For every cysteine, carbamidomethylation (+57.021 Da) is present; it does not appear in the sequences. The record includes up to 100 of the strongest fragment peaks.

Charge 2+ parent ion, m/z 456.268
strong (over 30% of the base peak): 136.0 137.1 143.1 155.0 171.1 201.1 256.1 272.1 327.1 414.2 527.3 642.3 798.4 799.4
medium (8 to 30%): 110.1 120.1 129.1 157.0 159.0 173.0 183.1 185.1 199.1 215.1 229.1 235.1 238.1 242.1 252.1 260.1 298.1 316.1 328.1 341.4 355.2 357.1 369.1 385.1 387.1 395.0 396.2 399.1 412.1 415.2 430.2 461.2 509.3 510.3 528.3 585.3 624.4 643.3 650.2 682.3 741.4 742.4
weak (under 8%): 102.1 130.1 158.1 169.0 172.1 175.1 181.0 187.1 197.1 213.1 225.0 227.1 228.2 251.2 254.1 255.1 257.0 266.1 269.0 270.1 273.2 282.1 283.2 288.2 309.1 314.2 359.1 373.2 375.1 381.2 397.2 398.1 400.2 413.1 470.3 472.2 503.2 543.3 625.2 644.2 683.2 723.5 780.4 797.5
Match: LGVDISATK[Label:13C(6)15N(2)], probability 0.99
Molecular formula: C33[13C]6H70N8[15N]2O14; Theoretical neutral mass: 910.5215 Da; Matched intensity: 48%; Bonds covered: 8 of 8; Protein's organism: Homo sapiens; Neutral mass: 910.521 Da; Residues whose order the peaks leave open: none
Fragment matches: 143.1 [a2]; 155.0 [y1]; 171.1 [b2]; 238.1 [y2-H2O]; 242.1 [a3]; 252.1 [b3-H2O]; 256.1 [y2]; 270.1 [b3]; 327.1 [y3]; 385.1 [b4]; 396.2 [y4-H2O]; 414.2 [y4]; 415.2 [y4+i]; 470.3 [a5]; 509.3 [y5-H2O]; 527.3 [y5]; 528.3 [y5+i]; 585.3 [b6]; 642.3 [y6]; 643.3 [y6+i]; 741.4 [y7]; 742.4 [y7+i]; 780.4 [y8-H2O]; 798.4 [y8]; 799.4 [y8+i]

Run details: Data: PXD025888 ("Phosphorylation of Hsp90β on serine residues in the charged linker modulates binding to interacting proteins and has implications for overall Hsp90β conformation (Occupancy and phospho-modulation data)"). Sample from Homo sapiens. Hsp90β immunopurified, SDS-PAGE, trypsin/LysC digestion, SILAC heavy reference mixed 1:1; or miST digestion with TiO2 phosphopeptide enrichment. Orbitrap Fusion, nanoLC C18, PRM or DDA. The data come from Orbitrap Fusion. Expect fragment mass errors of up to 0.5 m/z.